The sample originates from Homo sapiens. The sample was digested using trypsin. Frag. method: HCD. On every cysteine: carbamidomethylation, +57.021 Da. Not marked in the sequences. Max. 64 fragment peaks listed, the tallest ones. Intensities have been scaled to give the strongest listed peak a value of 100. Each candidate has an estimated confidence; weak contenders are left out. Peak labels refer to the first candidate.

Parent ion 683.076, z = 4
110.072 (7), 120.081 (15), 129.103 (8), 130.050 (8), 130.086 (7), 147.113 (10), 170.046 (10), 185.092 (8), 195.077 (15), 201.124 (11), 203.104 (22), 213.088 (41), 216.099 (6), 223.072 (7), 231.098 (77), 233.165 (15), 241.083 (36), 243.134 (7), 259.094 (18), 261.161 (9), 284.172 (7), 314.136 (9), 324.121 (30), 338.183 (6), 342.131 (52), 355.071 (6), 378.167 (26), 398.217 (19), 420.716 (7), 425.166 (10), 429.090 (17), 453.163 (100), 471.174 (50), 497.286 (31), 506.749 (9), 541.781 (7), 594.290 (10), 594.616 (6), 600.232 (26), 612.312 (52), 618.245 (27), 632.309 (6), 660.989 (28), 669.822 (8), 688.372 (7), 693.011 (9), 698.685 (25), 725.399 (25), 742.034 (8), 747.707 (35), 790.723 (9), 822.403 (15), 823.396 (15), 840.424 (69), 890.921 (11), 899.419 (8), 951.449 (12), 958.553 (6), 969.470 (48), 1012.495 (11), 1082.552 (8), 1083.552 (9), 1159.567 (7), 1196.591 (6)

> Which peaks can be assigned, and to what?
{"y1+": 147.113, "y2+": 284.172, "y3+": 398.217, "y4+": 497.286, "y5+": 612.312, "y6+": 725.399, "y7+": 840.424, "y7++": 420.716, "y8+": 969.470, "y9+": 1082.552, "y9++": 541.781, "y10+": 1196.591, "y15++": 890.921, "y15+++": 594.290, "y17+++": 660.989, "y18+++": 698.685, "y19+++": 747.707, "y20+++": 790.723, "b2+": 259.094, "y1-H2O+": 129.103, "y1-NH3+": 130.086, "y7-NH3+": 823.396, "y8-H2O+": 951.449, "b2-H2O+": 241.083, "b3-H2O+": 342.131, "b4-H2O+": 471.174, "b5-H2O+": 618.245, "a2+": 231.098, "int LS": 201.124, "int SQ": 216.099, "int FL-CO": 233.165, "int LE": 243.134, "int FL": 261.161, "int SIH": 338.183, "int TEF": 378.167, "imm(H)": 110.072, "imm(F)": 120.081, "y9+ isotope": 1083.552}

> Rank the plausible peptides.
EETEFLSIHSQMTNLEDIDVNHK [99%]

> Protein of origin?
A-kinase anchor protein 9 (AKAP9, Q99996), residues 1300 to 1322.